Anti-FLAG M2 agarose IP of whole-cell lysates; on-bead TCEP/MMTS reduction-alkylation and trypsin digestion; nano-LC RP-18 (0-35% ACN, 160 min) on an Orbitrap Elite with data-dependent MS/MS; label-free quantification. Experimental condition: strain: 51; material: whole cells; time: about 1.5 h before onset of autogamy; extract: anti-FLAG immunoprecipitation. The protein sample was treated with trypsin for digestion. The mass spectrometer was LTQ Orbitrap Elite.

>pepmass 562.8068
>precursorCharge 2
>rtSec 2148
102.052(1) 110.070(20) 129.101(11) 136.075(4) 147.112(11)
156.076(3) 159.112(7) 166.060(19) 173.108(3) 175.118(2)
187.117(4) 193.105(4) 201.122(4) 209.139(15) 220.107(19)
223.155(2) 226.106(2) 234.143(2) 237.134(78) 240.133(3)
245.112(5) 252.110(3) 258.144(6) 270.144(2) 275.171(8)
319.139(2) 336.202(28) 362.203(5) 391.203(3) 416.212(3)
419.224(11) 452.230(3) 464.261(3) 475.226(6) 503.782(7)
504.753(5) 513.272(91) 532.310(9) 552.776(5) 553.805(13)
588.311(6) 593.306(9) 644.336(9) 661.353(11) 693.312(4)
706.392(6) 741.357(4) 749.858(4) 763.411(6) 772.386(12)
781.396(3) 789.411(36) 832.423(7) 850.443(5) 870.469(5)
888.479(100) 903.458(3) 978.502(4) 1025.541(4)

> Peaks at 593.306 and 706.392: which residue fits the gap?
Taking the difference yields 113.086, in agreement with leucine or isoleucine (L/I), residue mass 113.084.

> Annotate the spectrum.
147.112 (y(1)); 275.171 (y(2)); 362.203 (y(3)); 419.224 (y(4)); 532.310 (y(5)); 661.353 (y(6)); 789.411 (y(7)); 888.479 (y(8)); 1025.541 (y(9)); 513.272 (y(9)²⁺); 237.134 (b(2)); 336.202 (b(3)); 464.261 (b(4)); 593.306 (b(5)); 706.392 (b(6)); 763.411 (b(7)); 850.443 (b(8)); 978.502 (b(9)); 129.101 (y(1)-H2O); 258.144 (y(2)-NH3); 772.386 (y(7)-NH3); 870.469 (y(8)-H2O); 504.753 (y(9)-NH3²⁺); 832.423 (b(8)-H2O); 209.139 (a(2)); 553.805 (prec-H2O²⁺); 110.070 (Imm-H)

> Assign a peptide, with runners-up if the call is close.
VHVQEIGSQK
Conf.: 0.99